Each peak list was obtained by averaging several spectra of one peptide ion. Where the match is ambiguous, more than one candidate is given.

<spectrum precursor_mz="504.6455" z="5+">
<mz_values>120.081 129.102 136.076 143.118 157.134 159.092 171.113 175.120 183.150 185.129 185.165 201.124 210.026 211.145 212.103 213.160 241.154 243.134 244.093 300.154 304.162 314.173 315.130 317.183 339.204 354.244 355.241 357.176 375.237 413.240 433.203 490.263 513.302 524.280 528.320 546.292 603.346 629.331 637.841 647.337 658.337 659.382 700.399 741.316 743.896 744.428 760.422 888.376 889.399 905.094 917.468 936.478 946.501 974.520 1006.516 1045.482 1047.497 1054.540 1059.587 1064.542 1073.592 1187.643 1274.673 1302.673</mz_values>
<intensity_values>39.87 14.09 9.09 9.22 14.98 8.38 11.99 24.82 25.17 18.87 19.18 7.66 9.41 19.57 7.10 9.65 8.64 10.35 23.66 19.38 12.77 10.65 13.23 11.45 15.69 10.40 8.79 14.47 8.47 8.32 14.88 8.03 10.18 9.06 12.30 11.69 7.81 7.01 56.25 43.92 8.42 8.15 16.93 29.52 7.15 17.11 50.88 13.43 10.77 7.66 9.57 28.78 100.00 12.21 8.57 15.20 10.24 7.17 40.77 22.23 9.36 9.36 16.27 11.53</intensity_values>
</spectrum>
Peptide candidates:
1. M[Oxidation]NDSEFHRLADQLWLTIEER	confident
Chemical formula: C109H167N31O36S
Share of listed intensity explained: 40%
Backbone bonds with an ion: 11 of 19
Organism: Escherichia coli
Order taken from the database: M1-R8, L9-A10
Assignments:
175.12: y1 +R
304.16: y2 +E
433.20: y3 +E
546.29: y4 +I
647.34: y5 +T
760.42: y6 +L
946.50: y7 +W
1059.59: y8 +L
1187.64: y9 +Q
1302.67: y10 +D
743.90: y12++ +LA
629.33: y5-H2O
300.15: int LAD
315.13: int ADQ
357.18: int DQL
120.08: imm. F
159.09: imm. W

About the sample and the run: Sample: Escherichia coli. Fragmentation type: HCD.